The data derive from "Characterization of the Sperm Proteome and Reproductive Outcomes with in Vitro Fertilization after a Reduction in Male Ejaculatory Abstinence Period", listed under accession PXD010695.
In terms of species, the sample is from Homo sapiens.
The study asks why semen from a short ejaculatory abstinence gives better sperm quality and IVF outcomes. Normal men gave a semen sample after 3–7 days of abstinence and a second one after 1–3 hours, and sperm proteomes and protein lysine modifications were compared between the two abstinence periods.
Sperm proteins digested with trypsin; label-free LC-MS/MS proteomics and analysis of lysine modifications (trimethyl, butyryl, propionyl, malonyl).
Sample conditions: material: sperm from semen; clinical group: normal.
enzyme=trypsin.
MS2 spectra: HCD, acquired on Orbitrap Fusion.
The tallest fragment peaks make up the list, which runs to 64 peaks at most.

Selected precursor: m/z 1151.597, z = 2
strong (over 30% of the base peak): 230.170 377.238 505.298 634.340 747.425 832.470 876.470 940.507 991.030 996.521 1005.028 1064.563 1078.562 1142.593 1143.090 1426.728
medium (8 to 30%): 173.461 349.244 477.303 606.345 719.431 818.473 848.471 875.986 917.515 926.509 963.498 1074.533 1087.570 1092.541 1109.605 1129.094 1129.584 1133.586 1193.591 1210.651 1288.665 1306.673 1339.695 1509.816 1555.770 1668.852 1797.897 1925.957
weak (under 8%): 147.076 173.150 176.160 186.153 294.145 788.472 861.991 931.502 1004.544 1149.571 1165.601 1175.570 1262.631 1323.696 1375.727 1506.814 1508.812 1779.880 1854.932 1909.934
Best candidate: (tmt)-FQELESETLK(tmt)SEEFQ [0.99]
Modifications: a TMT 6/10/11-plex tag on the N-terminus and a TMT 6/10/11-plex tag on K10
Elemental formula: C97[13C]8H162N20[15N]2O35
Monoisotopic mass: 2301.1782 Da
Matched intensity: 81%
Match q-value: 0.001
Source protein: Prostatic acid phosphatase (ACP3, P15309)
Residues: 164-178
Taxon: Homo sapiens
Measured neutral mass: 2301.179 Da
Fragment annotation: 147.076 y1 | 230.170 whole tag | 294.145 y2 | 349.244 a1 | 377.238 b1 | 477.303 a2 | 505.298 b2 | 606.345 a3 | 634.340 b3 | 719.431 a4 | 747.425 b4 | 832.470 b10^2 | 848.471 a5 | 875.986 b11^2 | 876.470 b5 | 931.502 b12-H2O^2 | 940.507 b12^2 | 963.498 b6 | 996.521 y6 | 1005.028 b13^2 | 1074.533 b7-H2O | 1078.562 b14^2 | 1092.541 b7 | 1109.605 y7 | 1142.593 parent-H2O^2 | 1143.090 parent-NH3^2 | 1165.601 a8 | 1175.570 b8-H2O | 1193.591 b8 | 1210.651 y8 | 1288.665 b9-H2O | 1306.673 b9 | 1339.695 y9 | 1426.728 y10 | 1555.770 y11 | 1668.852 y12 | 1779.880 y13-H2O | 1797.897 y13 | 1925.957 y14